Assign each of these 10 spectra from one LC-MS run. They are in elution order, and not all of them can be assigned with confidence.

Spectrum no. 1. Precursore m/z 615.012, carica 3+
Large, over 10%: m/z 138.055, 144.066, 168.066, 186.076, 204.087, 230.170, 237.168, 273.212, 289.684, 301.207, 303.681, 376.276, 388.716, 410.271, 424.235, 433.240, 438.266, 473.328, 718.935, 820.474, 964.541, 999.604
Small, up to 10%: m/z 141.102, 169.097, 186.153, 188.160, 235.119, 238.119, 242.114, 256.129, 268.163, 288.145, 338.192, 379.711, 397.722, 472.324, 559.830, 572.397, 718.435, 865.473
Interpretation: (+229.16)-AHPASTAVPK(+229.16), carrying O-linked sugar of composition HexNAc2 (+406.159 Da) at an undetermined site
Certainty: probable
Peak assignments: oxonium HexNAc fragment at 138.055, int(PA-CO) at 141.102, oxonium HexNAc fragment at 144.066, oxonium HexNAc-2H2O at 168.066, int(PA) at 169.097, oxonium HexNAc-H2O at 186.076, oxonium HexNAc at 204.087, intact tag at 230.170, int(HP) at 235.119, y(2)²⁺ at 237.168, int(PAS-H2O) at 238.119, int(PAS) at 256.129, b(3)²⁺ at 268.163, a(1) at 273.212, b(1) at 301.207, b(4)²⁺ at 303.681, b(5)-H2O²⁺ at 338.192, y(1) at 376.276, b(6)-H2O²⁺ at 388.716, b(6)²⁺ at 397.722, a(2) at 410.271, b(7)-H2O²⁺ at 424.235, b(7)²⁺ at 433.240, b(2) at 438.266, y(2) at 473.328, y(9)-H2O²⁺ at 559.830, y(3) at 572.397, Y0²⁺ at 718.935, Y1²⁺ at 820.474, b(7) at 865.473, b(8) at 964.541, y(8) at 999.604

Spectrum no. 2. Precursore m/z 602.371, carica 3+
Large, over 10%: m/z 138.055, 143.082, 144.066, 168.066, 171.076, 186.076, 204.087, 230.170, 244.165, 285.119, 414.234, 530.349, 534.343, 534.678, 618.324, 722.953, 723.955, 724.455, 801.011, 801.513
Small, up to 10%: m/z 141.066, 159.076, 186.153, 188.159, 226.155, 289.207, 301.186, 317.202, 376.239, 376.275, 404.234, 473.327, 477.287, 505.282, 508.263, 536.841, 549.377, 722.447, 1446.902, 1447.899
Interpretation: (+229.16)-SSTPIK(+229.16)GPK(+229.16) plus O-linked sugar of composition HexNAc1 (+203.079 Da), site not determined
Certainty: probable
Peak assignments: oxonium HexNAc fragment at 138.055, oxonium HexNAc fragment at 144.066, oxonium HexNAc-2H2O at 168.066, oxonium HexNAc-H2O at 186.076, oxonium HexNAc at 204.087, intact tag at 230.170, a(1) at 289.207, b(1) at 317.202, a(2) at 376.239, y(1) at 376.275, b(2) at 404.234, y(2) at 473.327, a(3) at 477.287, b(3) at 505.282, y(3) at 530.349, Y0³⁺ at 534.678, b(6)²⁺ at 536.841, y(6)²⁺ at 549.377, Y0²⁺ at 801.513

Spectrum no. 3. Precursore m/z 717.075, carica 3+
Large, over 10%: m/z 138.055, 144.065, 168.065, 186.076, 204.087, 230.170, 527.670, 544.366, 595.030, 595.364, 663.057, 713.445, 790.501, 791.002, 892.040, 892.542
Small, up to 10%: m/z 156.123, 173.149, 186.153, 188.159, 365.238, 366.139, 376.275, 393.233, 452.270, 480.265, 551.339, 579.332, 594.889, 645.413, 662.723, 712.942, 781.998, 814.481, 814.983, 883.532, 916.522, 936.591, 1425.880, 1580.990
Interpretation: (+229.16)-YSVK(+229.16)TPAK(+229.16), carrying O-linked sugar of composition HexNAc2Hex1 (+568.212 Da) at an undetermined site
Certainty: probable
Peak assignments: oxonium HexNAc fragment at 138.055, oxonium HexNAc fragment at 144.065, oxonium HexNAc-2H2O at 168.065, oxonium HexNAc-H2O at 186.076, oxonium HexNAc at 204.087, intact tag at 230.170, a(1) at 365.238, oxonium HexHexNAc at 366.139, y(1) at 376.275, b(1) at 393.233, a(2) at 452.270, b(2) at 480.265, Y0³⁺ at 527.670, y(3) at 544.366, a(3) at 551.339, b(3) at 579.332, y(7)²⁺ at 594.889, Y1³⁺ at 595.364, y(4) at 645.413, Y0²⁺ at 791.002, Y1²⁺ at 892.542, b(4) at 936.591, Y0 at 1580.990

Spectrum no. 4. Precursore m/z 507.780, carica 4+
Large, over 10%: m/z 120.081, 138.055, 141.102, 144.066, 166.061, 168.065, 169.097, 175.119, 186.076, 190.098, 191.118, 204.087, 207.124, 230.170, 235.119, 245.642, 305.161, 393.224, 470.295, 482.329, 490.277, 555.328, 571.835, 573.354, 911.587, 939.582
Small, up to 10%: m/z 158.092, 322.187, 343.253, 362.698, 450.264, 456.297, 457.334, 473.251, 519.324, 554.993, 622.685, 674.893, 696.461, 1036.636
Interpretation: (+229.16)-LRLT(+365.13)PEPHPAFR
Certainty: probable
Molecular formula: C88[13C]4H147N22[15N]O28 | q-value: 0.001
Peak assignments: imm(F) at 120.081, oxonium HexNAc fragment at 138.055, int(PA-CO) at 141.102, oxonium HexNAc fragment at 144.066, y(1)-NH3 at 158.092, oxonium HexNAc-2H2O at 168.065, int(PA) at 169.097, y(1) at 175.119, oxonium HexNAc-H2O at 186.076, oxonium HexNAc at 204.087, int(PH-CO) at 207.124, intact tag at 230.170, int(PH) at 235.119, y(4)²⁺ at 245.642, y(2)-NH3 at 305.161, y(2) at 322.187, b(1) at 343.253, y(6)²⁺ at 362.698, y(3) at 393.224, b(6)²⁺ at 470.295, y(4)-NH3 at 473.251, b(2)-NH3 at 482.329, y(4) at 490.277, Y0³⁺ at 554.993, Y0³⁺ M+1 at 555.328, Y1³⁺ at 622.685, b(4)-NH3 at 696.461, a(6) at 911.587, b(6) at 939.582, b(7) at 1036.636

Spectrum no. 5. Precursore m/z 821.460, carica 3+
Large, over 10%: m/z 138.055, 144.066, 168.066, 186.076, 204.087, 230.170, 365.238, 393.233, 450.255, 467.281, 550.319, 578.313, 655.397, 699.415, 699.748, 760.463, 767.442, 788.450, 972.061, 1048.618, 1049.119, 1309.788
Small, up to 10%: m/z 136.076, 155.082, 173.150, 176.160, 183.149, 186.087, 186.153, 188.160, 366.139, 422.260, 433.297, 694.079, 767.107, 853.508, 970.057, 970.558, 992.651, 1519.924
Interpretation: (+229.16)-YGQPLPGYTTK(+229.16)GK(+229.16) + O-linked sugar of composition HexNAc1Hex1 (+365.132 Da) (site open)
Certainty: probable
Peak assignments: imm(Y) at 136.076, oxonium HexNAc fragment at 138.055, oxonium HexNAc fragment at 144.066, int(PG) at 155.082, oxonium HexNAc-2H2O at 168.066, oxonium HexNAc-H2O at 186.076, int(GQ) at 186.087, oxonium HexNAc at 204.087, intact tag at 230.170, a(1) at 365.238, oxonium HexHexNAc at 366.139, b(1) at 393.233, a(2) at 422.260, y(2) at 433.297, b(2) at 450.255, a(3) at 550.319, b(3) at 578.313, y(8)²⁺ at 655.397, Y0³⁺ at 699.748, y(10)²⁺ at 760.463, Y1³⁺ at 767.442, b(5) at 788.450, y(5) at 992.651, Y0²⁺ at 1049.119, y(8) at 1309.788, y(10) at 1519.924

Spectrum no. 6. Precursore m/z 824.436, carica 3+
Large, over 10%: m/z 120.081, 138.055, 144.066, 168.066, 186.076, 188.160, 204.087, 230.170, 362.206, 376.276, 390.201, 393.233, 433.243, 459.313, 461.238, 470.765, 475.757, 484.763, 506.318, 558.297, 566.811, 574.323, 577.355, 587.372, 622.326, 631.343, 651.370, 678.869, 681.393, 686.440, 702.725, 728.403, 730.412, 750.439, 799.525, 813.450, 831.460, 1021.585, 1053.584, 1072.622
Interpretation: (+229.16)-C(+57.02)AIGVT(+365.13)HFQLVQM(+15.99)K(+229.16)
Certainty: probable
Molecular formula: C102[13C]8H181N23[15N]2O34S2 | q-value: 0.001
Peak assignments: imm(F) at 120.081, oxonium HexNAc fragment at 138.055, oxonium HexNAc fragment at 144.066, oxonium HexNAc-2H2O at 168.066, oxonium HexNAc-H2O at 186.076, oxonium HexNAc at 204.087, intact tag at 230.170, a(1) at 362.206, y(1) at 376.276, b(1) at 390.201, a(2) at 433.243, y(2)-CH4SO at 459.313, b(2) at 461.238, b(7)-H2O²⁺ at 475.757, b(7)²⁺ at 484.763, b(8)²⁺ at 558.297, b(3) at 574.323, y(3)-CH4SO at 587.372, b(9)²⁺ at 622.326, b(4) at 631.343, y(3) at 651.370, b(10)²⁺ at 678.869, y(4)-CH4SO at 686.440, Y0³⁺ at 702.725, b(11)²⁺ at 728.403, b(5) at 730.412, y(4) at 750.439, y(5)-CH4SO at 799.525, b(6)-H2O at 813.450, b(6) at 831.460, Y0²⁺ at 1053.584

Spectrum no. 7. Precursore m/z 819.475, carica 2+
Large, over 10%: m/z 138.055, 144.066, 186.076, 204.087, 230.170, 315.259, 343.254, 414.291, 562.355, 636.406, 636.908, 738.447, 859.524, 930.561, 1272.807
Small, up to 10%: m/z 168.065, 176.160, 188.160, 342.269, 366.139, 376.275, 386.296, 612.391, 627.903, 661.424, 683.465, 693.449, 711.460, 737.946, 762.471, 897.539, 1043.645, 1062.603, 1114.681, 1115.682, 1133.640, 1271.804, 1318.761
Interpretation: (+229.16)-IAPT(+365.13)VWK(+229.16)
Certainty: probable
Molecular formula: C70[13C]8H126N12[15N]2O23 | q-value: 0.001
Peak assignments: oxonium HexNAc fragment at 138.055, oxonium HexNAc fragment at 144.066, oxonium HexNAc-2H2O at 168.065, oxonium HexNAc-H2O at 186.076, oxonium HexNAc at 204.087, intact tag at 230.170, a(1) at 315.259, b(1) at 343.254, oxonium HexHexNAc at 366.139, y(1) at 376.275, a(2) at 386.296, b(2) at 414.291, y(2) at 562.355, b(4) at 612.391, Y0²⁺ at 636.908, y(3) at 661.424, a(5) at 683.465, b(5)-H2O at 693.449, b(5) at 711.460, Y1²⁺ at 738.447, y(4) at 762.471, y(5) at 859.524, b(6) at 897.539, y(6) at 930.561, Y0 at 1272.807

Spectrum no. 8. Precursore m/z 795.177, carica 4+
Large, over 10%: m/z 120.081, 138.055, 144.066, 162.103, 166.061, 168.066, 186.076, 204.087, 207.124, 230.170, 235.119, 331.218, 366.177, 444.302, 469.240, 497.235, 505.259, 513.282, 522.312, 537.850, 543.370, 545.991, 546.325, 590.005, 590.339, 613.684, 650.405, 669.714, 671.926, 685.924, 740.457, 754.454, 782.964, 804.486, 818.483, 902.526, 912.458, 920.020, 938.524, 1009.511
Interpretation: none found

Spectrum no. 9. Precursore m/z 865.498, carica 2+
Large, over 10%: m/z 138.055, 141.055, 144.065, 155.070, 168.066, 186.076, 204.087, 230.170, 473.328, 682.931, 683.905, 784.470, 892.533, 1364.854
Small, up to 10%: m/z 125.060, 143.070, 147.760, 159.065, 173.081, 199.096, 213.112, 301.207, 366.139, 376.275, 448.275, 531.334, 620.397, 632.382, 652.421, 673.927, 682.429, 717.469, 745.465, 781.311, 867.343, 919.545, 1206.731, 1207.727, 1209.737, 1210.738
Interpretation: (+229.16)-STTIIFPK(+229.16) with O-linked sugar of composition HexNAc1Hex1 (+365.132 Da); the site is not settled
Certainty: probable
Peak assignments: oxonium HexNAc fragment at 138.055, oxonium HexNAc fragment at 144.065, oxonium HexNAc-2H2O at 168.066, oxonium HexNAc-H2O at 186.076, oxonium HexNAc at 204.087, intact tag at 230.170, oxonium HexHexNAc at 366.139, y(1) at 376.275, y(2) at 473.328, y(3) at 620.397, b(4) at 632.382, Y0²⁺ at 682.931, a(5) at 717.469, b(5) at 745.465, Y1²⁺ at 784.470, b(6) at 892.533, Y0 at 1364.854

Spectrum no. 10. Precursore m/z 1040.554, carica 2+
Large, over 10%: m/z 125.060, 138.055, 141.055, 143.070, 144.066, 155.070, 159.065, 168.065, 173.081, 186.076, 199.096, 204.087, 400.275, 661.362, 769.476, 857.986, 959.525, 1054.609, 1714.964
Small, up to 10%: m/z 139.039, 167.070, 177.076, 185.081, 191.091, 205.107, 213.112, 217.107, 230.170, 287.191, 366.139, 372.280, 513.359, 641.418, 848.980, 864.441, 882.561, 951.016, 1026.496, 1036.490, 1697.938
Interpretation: (+229.16)-GLLQQIGDALSSQR with O-linked sugar of composition HexNAc1Hex1 (+365.132 Da); the site is not settled
Certainty: probable
Peak assignments: oxonium HexNAc fragment at 138.055, oxonium HexNAc fragment at 144.066, oxonium HexNAc-2H2O at 168.065, oxonium HexNAc-H2O at 186.076, oxonium HexNAc at 204.087, intact tag at 230.170, b(1) at 287.191, oxonium HexHexNAc at 366.139, a(2) at 372.280, b(2) at 400.275, b(3) at 513.359, b(4) at 641.418, y(6) at 661.362, b(5) at 769.476, Y0²⁺ at 857.986, b(6) at 882.561, Y1²⁺ at 959.525, b(8) at 1054.609, Y0 at 1714.964

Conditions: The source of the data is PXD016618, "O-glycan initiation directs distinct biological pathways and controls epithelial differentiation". Source organism: Homo sapiens. The study asks which biological pathways depend on each of the three main O-glycan initiating enzymes (GalNAc-T1, T2, T3) in keratinocytes. Isogenic HaCaT knockout lines were compared with wild type using transcriptomics, phosphoproteomics and differential O-glycoproteomics. These runs are high pH fractions of one TMT10plex-labelled mix of wild type and knockout clones, enriched for O-glycopeptides by Jacalin lectin. The sample: run type: fraction series; strain: HaCaT; material: keratinocyte cell line; extract: Jacalin lectin enriched desialylated O-glycopeptides; method: TMT10plex, Orbitrap Fusion, HCD/ETD; mixed conditions: wild type, GALNT1 knockout, GALNT2 knockout, GALNT3 knockout (three clones each); fraction: high pH fraction 7. Proteins were digested with trypsin.